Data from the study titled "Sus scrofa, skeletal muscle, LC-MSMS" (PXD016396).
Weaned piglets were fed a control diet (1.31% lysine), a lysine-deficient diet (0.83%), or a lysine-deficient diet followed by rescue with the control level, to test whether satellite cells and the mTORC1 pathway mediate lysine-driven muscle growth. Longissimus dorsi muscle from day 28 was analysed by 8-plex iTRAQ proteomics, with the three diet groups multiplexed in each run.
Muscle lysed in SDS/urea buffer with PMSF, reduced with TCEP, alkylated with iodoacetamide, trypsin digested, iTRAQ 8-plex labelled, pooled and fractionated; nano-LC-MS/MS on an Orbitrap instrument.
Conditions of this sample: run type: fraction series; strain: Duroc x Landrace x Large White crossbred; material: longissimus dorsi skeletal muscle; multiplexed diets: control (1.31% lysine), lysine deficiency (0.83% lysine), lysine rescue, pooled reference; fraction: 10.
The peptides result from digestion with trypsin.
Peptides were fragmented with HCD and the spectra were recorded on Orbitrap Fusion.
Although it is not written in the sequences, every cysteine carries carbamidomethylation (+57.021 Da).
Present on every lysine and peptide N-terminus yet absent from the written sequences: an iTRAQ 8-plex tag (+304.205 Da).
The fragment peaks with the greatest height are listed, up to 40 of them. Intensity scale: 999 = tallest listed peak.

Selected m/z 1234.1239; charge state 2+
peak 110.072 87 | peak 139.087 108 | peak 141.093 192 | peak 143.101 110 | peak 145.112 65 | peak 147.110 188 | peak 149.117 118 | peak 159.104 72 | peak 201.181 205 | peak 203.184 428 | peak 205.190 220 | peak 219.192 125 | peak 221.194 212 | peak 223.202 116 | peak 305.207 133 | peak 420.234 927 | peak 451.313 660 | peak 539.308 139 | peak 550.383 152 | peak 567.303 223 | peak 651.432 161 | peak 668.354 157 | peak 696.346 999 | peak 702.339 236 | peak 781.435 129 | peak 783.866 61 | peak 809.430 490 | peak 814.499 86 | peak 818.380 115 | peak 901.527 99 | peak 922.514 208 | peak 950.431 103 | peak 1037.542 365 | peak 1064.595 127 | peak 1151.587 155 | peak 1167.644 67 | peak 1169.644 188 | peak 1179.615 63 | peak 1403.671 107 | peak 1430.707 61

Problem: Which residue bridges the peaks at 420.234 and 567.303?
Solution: Gap of 147.069 observed, consistent with residue mass 147.068 for phenylalanine (F).

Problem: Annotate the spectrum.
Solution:
mz,ion
451.313,y1 +K
550.383,y2 +V
651.432,y3 +T
814.499,y4 +Y
901.527,y5 +S
1064.595,y6 +Y
1179.615,y7 +D
1430.707,y9 +NH
420.234,b1 +D
567.303,b2 +F
696.346,b3 +E
809.430,b4 +I
922.514,b5 +I
1037.542,b6 +D
1151.587,b7 +N
1403.671,b9 +HD
702.339,b9++
783.866,b10++ +Y
818.380,b11-H2O++
950.431,b13-H2O++
539.308,a2
668.354,a3
781.435,a4
110.072,imm(H)

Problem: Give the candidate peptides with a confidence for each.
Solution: DFEIIDNHDYSYTVK
How sure: near certain

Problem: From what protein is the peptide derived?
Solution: Filamin C (FLNC, A0A8D0QL10), residues 939 to 953 (shared; other genes: 8).

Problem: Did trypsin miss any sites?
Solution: No site was missed.

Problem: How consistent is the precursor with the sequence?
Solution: The calculated value is m/z 1234.1337, and the resulting error is -7.9 ppm.

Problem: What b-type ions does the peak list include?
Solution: b1, b2, b3, b4, b5, b6, b7, b9 and b10.